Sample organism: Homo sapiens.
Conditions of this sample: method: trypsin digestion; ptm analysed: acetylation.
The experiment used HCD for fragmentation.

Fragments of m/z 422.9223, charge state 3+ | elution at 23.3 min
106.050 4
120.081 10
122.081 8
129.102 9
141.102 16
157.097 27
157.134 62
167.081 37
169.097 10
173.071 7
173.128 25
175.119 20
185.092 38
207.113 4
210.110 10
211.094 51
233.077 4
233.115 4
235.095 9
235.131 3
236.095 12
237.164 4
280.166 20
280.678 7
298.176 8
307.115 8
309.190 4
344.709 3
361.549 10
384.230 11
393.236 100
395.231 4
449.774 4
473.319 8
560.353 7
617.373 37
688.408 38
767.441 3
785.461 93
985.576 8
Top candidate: ALPSLPAGSGLKR (0.99)
Modifications: none
Calculated mass: 1265.7456 Da
Error: -0.4 ppm
Explained intensity: 77%
Measured neutral mass: 1265.745 Da
Peak identities:
106.050 4 ?
120.081 10 ?
122.081 8 ?
129.102 9 ?
141.102 16 int(PA-CO)
157.097 27 int(PS-CO)
157.134 62 a2+
167.081 37 int(PS-H2O)
169.097 10 int(PA)
173.071 7 ?
173.128 25 ?
175.119 20 y1+
185.092 38 int(PS)
207.113 4 ?
210.110 10 ?
211.094 51 ?
233.077 4 ?
233.115 4 ?
235.095 9 ?
235.131 3 ?
236.095 12 ?
237.164 4 y4++
280.166 20 int(LPS-H2O)
280.678 7 y5++
298.176 8 int(LPS)
307.115 8 ?
309.190 4 y6++
344.709 3 y7++
361.549 10 y11+++
384.230 11 y8-H2O++
393.236 100 y8++
395.231 4 int(PSLP)
449.774 4 y9++
473.319 8 y4+
560.353 7 y5+
617.373 37 y6+
688.408 38 y7+
767.441 3 y8-H2O+
785.461 93 y8+
985.576 8 y10+